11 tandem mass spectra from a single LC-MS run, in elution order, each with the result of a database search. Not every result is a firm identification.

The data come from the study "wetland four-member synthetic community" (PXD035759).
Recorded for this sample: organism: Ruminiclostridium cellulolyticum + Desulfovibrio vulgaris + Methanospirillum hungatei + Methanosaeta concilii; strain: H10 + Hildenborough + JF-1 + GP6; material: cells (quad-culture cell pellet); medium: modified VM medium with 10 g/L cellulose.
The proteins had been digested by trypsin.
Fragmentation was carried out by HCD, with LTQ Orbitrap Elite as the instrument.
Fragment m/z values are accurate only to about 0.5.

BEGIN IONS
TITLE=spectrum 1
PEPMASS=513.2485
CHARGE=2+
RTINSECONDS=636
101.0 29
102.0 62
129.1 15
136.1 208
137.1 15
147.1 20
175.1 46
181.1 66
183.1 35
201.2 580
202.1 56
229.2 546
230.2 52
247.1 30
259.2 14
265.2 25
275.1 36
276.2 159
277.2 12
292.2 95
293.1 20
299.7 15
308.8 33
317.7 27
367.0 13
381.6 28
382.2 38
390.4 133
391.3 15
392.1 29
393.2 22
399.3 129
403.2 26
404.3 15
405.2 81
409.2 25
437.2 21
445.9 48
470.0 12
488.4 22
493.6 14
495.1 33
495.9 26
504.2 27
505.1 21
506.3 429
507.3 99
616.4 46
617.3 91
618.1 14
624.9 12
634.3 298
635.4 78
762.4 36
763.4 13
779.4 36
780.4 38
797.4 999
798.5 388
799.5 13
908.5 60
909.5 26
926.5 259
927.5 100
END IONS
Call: no confident match

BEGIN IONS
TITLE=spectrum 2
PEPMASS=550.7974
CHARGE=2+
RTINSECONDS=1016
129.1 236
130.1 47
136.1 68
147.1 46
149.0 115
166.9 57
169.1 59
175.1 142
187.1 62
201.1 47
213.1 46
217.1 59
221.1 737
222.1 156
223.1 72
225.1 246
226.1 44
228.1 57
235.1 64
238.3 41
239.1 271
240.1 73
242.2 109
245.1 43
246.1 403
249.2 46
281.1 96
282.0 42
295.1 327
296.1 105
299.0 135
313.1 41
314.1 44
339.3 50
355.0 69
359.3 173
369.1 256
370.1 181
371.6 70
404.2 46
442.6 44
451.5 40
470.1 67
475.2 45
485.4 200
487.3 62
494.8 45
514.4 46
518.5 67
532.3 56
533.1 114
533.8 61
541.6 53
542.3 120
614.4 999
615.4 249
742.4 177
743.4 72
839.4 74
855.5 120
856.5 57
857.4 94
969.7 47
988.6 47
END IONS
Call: MNLKPLNDR
Estimated confidence: probable
Calculated mass: 1099.5808 Da | Organism: Nitratidesulfovibrio vulgaris
Annotation:
- y1, 175.1
- b2-H2O, 228.1
- b2, 246.1
- b3, 359.3
- y3, 404.2
- y8++, 485.4
- b4, 487.3
- y5, 614.4
- y5 isotope, 615.4
- y6, 742.4
- y6 isotope, 743.4
- y7, 855.5
- y7 isotope, 856.5
- y8, 969.7

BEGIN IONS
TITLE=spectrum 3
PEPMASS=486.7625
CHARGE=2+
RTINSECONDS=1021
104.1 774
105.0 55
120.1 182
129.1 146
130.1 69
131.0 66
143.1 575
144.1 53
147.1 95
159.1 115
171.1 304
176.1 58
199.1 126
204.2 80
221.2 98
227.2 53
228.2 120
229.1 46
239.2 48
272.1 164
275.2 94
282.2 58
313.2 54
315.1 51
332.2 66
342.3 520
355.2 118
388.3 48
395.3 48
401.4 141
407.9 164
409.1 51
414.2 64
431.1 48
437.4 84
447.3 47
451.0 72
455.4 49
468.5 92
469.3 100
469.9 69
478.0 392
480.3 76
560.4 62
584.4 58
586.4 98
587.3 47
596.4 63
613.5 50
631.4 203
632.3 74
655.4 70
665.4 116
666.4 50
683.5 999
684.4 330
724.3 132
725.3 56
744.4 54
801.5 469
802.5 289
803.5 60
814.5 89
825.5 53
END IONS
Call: ASMPTPIAGK
Estimated confidence: secure
Calculated mass: 971.5110 Da | Organism: Ruminiclostridium cellulolyticum
Annotation:
- M immonium, 104.1
- y1-H2O, 129.1
- y1, 147.1
- b2, 159.1
- y2, 204.2
- b3-H2O, 272.1
- y3, 275.2
- y7++, 342.3
- y4, 388.3
- y8++, 407.9
- parent-H2O++, 478.0
- y6, 586.4
- y6 isotope, 587.3
- y7-H2O, 665.4
- y7, 683.5
- y7 isotope, 684.4
- y8, 814.5

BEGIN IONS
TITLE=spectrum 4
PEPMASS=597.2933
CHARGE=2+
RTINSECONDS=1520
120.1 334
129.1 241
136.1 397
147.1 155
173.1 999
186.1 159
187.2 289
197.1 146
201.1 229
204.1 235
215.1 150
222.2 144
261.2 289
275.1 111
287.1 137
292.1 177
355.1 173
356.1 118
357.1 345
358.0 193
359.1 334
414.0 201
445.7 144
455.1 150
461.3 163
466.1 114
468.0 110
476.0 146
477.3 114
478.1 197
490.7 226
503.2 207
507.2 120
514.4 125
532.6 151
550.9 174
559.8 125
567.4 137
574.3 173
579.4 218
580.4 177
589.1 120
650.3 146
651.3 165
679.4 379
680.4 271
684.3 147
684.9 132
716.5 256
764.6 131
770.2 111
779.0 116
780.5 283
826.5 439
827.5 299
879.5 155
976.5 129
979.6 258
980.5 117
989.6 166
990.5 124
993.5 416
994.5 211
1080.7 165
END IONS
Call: SLNDNFEINK
Estimated confidence: secure
Calculated mass: 1192.5724 Da | Organism: Ruminiclostridium cellulolyticum
Annotation:
- F immonium, 120.1
- y1-H2O, 129.1
- y1, 147.1
- a2, 173.1
- b2, 201.1
- y2, 261.2
- a3, 287.1
- y4, 503.2
- y5, 650.3
- y6, 764.6
- y7, 879.5
- y8, 993.5
- y8 isotope, 994.5

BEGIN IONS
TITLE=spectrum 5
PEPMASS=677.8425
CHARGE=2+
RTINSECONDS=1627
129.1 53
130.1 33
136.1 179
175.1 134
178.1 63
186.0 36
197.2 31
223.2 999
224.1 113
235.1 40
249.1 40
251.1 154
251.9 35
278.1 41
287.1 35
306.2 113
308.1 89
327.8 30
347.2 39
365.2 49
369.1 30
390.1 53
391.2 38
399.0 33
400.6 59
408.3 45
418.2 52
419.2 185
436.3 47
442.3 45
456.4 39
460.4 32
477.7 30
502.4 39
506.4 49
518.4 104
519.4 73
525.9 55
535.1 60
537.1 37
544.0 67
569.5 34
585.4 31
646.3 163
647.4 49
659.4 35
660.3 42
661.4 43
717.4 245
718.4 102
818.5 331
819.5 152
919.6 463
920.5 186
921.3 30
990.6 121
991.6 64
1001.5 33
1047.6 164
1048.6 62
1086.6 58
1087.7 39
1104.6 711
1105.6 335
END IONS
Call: unknown

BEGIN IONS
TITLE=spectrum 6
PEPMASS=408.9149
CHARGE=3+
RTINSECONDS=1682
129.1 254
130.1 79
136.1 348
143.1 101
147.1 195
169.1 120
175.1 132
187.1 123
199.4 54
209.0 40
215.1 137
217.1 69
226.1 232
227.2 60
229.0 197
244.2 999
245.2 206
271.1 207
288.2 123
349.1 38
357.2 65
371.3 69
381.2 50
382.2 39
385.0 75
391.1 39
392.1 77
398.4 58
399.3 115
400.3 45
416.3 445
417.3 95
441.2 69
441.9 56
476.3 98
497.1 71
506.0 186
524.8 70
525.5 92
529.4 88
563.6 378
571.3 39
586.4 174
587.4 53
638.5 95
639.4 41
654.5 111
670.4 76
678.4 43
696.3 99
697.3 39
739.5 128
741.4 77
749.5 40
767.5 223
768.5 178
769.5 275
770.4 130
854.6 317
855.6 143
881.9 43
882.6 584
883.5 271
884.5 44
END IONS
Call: VDELGRVVIPK
Estimated confidence: probable
Also possible: IDDLGRVVIPK [outside chance]
Calculated mass: 1223.7238 Da | Organism: Ruminiclostridium cellulolyticum
Annotation (first sequence):
- y1-H2O, 129.1
- y1, 147.1
- a2, 187.1
- b2, 215.1
- y2-H2O, 226.1
- y2, 244.2
- y3, 357.2
- y9++, 506.0
- y10++, 563.6
- b6, 670.4
- b7, 769.5
- b7 isotope, 770.4

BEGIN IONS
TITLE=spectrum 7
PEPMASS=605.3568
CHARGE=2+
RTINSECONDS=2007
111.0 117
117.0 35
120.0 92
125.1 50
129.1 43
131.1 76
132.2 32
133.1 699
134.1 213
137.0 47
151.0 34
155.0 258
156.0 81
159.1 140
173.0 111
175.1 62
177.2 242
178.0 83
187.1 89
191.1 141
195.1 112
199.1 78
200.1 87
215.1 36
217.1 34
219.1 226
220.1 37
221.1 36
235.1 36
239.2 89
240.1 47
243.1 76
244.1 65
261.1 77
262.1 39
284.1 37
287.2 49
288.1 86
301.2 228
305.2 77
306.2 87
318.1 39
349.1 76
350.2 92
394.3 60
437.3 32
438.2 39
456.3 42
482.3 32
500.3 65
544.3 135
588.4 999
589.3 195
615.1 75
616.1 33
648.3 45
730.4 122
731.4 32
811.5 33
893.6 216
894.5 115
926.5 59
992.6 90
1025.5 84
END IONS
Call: no confident match

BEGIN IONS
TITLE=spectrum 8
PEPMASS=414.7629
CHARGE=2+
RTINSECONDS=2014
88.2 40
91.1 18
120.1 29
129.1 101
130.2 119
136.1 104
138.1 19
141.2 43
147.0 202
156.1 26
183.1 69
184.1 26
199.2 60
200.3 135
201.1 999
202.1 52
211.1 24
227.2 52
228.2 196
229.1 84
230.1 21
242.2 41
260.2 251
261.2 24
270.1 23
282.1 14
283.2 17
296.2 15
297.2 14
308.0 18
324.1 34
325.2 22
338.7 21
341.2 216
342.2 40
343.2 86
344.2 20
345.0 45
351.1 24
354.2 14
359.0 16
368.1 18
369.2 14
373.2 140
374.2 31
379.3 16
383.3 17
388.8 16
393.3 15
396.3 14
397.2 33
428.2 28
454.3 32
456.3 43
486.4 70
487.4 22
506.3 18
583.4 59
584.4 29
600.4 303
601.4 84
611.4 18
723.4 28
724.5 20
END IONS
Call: DLNIIIK
Estimated confidence: probable
Calculated mass: 827.5117 Da | Organism: Ruminiclostridium cellulolyticum
Annotation:
- y1-H2O, 129.1
- y1-NH3, 130.2
- y1, 147.0
- a2, 201.1
- b2-H2O, 211.1
- b2, 229.1
- y2-H2O, 242.2
- y2, 260.2
- b3, 343.2
- y3, 373.2
- y3 isotope, 374.2
- b4, 456.3
- y4, 486.4
- y4 isotope, 487.4
- y5-NH3, 583.4
- y5-NH3 isotope, 584.4
- y5, 600.4
- y5 isotope, 601.4

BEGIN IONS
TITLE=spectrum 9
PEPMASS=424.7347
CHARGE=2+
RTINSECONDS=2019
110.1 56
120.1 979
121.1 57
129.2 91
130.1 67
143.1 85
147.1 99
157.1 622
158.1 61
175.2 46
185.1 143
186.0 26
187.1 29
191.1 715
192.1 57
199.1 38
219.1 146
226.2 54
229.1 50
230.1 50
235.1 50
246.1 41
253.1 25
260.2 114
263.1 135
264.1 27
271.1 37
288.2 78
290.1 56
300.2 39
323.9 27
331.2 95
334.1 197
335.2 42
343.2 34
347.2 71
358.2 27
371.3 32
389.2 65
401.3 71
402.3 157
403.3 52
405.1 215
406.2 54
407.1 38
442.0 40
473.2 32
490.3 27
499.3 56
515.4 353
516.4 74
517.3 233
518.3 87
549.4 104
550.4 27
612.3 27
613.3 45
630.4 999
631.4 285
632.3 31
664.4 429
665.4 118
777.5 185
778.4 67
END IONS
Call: AFDNLRI
Estimated confidence: favoured
Annotation:
- F immonium, 120.1
- a2, 191.1
- b2, 219.1
- y2, 288.2
- b3, 334.1
- y3, 401.3
- y4, 515.4
- y4 isotope, 516.4
- y5-H2O, 612.3
- y5-NH3, 613.3
- y5, 630.4
- y5 isotope, 631.4
- y6, 777.5
- y6 isotope, 778.4

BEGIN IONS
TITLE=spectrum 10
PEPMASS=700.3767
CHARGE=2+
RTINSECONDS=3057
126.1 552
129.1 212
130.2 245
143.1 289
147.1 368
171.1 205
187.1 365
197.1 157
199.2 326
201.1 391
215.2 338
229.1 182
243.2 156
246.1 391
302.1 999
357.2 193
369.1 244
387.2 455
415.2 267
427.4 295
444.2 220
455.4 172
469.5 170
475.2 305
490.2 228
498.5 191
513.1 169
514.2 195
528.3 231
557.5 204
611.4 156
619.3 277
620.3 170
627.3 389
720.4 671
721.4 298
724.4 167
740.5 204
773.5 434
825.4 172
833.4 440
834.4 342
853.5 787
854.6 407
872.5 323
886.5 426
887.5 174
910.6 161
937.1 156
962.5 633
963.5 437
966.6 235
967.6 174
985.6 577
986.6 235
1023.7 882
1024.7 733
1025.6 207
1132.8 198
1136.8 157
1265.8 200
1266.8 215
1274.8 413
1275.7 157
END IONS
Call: none found

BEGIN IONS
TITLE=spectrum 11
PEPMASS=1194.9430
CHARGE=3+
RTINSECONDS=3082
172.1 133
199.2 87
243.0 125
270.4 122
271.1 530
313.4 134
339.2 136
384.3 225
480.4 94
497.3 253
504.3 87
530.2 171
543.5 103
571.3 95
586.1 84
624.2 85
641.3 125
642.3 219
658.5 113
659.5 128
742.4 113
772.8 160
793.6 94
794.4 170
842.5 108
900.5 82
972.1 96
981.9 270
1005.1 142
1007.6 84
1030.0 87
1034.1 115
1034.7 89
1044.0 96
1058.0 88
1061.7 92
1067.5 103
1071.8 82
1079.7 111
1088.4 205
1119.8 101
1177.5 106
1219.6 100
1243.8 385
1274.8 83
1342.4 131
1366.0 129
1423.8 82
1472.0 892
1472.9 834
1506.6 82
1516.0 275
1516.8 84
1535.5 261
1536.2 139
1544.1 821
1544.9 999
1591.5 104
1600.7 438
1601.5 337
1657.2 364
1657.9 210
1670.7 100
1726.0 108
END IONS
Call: NGVLLGSPDDEPTINYGDINKDGQIDALDVIALK
Estimated confidence: probable
Calculated mass: 3581.8101 Da | Organism: Ruminiclostridium cellulolyticum
Annotation:
- b2, 172.1
- a3 or y2-NH3, 243.0
- b3, 271.1
- b4, 384.3
- b5, 497.3
- y5, 543.5
- b7, 641.3
- y6, 658.5
- y8, 842.5
- y27+++, 981.9
- b20-H2O++, 1034.1
- y30+++, 1067.5
- y20++, 1088.4
- b12-NH3, 1177.5
- y23++, 1243.8
- y25++, 1366.0
- y27++, 1472.0
- y29++, 1544.1
- y30-H2O++, 1591.5
- y30++, 1600.7
- y31++, 1657.2
- y16, 1726.0